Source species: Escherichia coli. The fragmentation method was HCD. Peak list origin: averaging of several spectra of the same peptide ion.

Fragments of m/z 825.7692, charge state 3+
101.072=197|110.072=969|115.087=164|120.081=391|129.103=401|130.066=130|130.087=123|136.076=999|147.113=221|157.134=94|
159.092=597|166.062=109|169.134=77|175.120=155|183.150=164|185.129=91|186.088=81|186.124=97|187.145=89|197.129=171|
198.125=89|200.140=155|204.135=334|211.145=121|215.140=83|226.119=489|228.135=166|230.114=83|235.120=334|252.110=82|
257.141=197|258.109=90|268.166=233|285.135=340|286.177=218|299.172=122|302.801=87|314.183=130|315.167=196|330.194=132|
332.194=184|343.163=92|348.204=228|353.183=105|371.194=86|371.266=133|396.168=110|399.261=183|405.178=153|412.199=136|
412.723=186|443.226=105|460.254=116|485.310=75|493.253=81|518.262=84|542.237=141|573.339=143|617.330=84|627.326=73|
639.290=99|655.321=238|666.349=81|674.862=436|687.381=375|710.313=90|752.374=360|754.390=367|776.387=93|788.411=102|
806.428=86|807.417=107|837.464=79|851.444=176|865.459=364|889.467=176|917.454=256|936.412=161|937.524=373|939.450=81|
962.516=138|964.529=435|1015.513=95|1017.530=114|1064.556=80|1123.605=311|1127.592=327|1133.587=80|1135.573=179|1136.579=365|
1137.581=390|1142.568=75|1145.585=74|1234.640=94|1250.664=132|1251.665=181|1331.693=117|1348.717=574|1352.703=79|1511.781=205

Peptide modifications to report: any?
No, there is none to report.

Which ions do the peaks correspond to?
147.113: y1 +K
204.135: y2 +G
332.194: y3 +Q
460.254: y4 +Q
573.339: y5 +L
687.381: y6 +N
412.723: y7^2 +H
937.524: y8 +L
1123.605: y9 +W
1251.665: y10 +Q
1348.717: y11 +P
674.862: y11^2
1511.781: y12 +Y
1064.556: y17^2
211.145: b2 +LP
348.204: b3 +H
752.374: b6 +FEQ
865.459: b7 +L
964.529: b8 +V
1127.592: b9 +Y
1352.703: b11 +PQ
129.103: y1-H2O
130.087: y1-NH3
186.124: y2-H2O
314.183: y3-H2O
315.167: y3-NH3
443.226: y4-NH3
807.417: y7-NH3
1234.640: y10-NH3
1331.693: y11-NH3
666.349: y11-NH3^2
330.194: b3-H2O
183.150: a2
837.464: a7
186.088: internal QG
198.125: internal PQ-CO
200.140: internal NL-CO
226.119: internal PQ
228.135: internal NL
230.114: internal EQ-CO
235.120: internal PH
252.110: internal HN
257.141: internal HF-CO
258.109: internal EQ
285.135: internal HF
353.183: internal EQL-H2O
371.194: internal EQL
405.178: internal FEQ
412.199: internal PQW
493.253: internal HNLQ
518.262: internal FEQL
542.237: internal HFEQ
639.290: internal PHFEQ
776.387: internal PQWLHN
101.072: imm(Q)
110.072: imm(H)
120.081: imm(F)
136.076: imm(Y)
159.092: imm(W)

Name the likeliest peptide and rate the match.
LPHFEQLVYPQWLHNLQQGK
Confidence: almost certain, 99%

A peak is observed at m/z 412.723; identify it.
The peak at m/z 412.723 is the ion y7^2, which here means the last 7 residues (HNLQQGK), charge 2+.

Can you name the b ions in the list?
b2, b3, b6, b7, b8, b9 and b11.

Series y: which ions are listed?
y1, y2, y3, y4, y5, y6, y7, y8, y9, y10, y11, y12 and y17.